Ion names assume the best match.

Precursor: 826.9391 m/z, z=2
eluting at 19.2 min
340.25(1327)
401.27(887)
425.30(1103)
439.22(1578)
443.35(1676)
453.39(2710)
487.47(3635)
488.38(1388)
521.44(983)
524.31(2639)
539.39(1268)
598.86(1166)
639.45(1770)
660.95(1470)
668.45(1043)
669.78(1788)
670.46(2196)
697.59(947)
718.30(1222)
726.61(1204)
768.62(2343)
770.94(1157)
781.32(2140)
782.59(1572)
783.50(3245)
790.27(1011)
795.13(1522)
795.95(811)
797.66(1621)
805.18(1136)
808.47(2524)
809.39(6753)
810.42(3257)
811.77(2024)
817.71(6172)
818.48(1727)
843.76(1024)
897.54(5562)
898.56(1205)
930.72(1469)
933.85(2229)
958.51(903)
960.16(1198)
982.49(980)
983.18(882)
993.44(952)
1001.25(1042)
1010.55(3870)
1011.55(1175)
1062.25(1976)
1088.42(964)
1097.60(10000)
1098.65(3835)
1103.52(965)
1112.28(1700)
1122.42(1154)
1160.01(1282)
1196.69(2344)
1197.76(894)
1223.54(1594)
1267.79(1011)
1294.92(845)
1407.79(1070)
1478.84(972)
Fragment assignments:
m/z 439.22: b(5)-H2O
m/z 539.39: b(6)-NH3
m/z 598.86: y(11)(2+)
m/z 668.45: y(6)
m/z 783.50: y(7)
m/z 817.71: p-H2O(2+)
m/z 897.54: y(8)
m/z 898.56: y(8) 13C
m/z 1010.55: y(9)
m/z 1011.55: y(9) 13C
m/z 1097.60: y(10)
m/z 1098.65: y(10) 13C
m/z 1196.69: y(11)
m/z 1197.76: y(11) 13C
m/z 1223.54: b(12)
m/z 1267.79: y(12)
m/z 1407.79: b(14)
m/z 1478.84: b(15)
Suggested sequence: ISNAAVSINDHTALAR - 0.99
PTMs: none; Formula: C69H117N23O24; Calculated monoisotopic mass: 1651.8642 Da; Precursor mass error: -0.3 ppm; Intensity explained: 39%; Bond coverage: 10 of 15; Taxon: Rattus norvegicus; Observed mass: 1651.864 Da; Order taken from the database: I1-A4, H11-T12, A13-L14

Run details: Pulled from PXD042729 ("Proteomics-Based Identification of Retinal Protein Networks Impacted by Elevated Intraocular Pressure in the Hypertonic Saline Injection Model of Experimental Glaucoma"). Sample organism: Rattus norvegicus. Recorded for this sample: strain: Brown Norway; material: retina. Digestion: trypsin. The instrument used was LTQ Orbitrap Velos. Fragment tolerance: 0.5 m/z.